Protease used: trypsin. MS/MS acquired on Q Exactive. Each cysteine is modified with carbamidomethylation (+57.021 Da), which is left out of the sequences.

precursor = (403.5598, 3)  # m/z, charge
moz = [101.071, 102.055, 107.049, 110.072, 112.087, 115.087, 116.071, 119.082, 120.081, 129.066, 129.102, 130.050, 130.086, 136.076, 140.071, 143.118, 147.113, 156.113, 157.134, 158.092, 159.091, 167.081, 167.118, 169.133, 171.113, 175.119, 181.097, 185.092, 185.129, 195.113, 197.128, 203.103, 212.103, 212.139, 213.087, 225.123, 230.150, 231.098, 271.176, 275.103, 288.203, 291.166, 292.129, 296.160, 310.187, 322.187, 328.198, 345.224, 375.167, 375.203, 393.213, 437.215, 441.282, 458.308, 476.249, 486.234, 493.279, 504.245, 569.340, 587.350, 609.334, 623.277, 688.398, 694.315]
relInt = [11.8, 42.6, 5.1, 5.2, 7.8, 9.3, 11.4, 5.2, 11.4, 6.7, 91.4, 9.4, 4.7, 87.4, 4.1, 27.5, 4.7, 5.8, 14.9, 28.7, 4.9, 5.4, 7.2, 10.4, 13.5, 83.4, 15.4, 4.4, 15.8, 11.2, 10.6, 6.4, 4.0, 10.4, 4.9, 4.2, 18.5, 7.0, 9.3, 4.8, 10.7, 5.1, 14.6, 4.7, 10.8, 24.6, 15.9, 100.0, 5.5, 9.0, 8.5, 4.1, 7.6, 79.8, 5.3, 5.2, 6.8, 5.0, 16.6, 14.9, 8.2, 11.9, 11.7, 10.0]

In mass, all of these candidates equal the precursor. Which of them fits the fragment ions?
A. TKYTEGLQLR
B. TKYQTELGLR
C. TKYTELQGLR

B, peptide TKYQTELGLR.

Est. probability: 98%
Annotated peaks:
y3 345.224
Imm-Y 136.076
y1 175.119
y4 458.308
Imm-E 102.055
y1-NH3 158.092
int(LG-CO) 143.118
b2 230.150
y5-H2O 569.340
y3-NH3 328.198
y5 587.350
int(YQ) 292.129
int(LG) 171.113
Imm-Q 101.071
y6 688.398
y2 288.203
b2-H2O 212.139
y2-NH3 271.176
b3-H2O 375.203
b3 393.213
Imm-R-NH3 112.087
y4-NH3 441.282
int(TE) 231.098
int(TE-CO) 203.103
b4-NH3 504.245
int(TE-H2O) 213.087